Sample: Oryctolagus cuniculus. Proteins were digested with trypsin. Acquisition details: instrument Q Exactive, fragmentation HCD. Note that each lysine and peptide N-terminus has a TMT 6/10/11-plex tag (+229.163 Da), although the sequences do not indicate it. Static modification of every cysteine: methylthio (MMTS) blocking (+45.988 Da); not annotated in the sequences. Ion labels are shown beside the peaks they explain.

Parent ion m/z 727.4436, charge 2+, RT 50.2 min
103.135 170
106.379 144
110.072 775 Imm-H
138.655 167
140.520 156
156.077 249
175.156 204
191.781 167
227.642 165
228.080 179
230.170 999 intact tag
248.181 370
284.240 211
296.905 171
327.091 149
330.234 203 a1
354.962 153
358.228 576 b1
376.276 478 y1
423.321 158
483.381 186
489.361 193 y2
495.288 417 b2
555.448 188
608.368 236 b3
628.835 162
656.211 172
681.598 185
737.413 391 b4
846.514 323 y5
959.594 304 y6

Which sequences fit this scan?
  QHLEVELK, probability 99%

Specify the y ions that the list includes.
y1, y2, y5 and y6.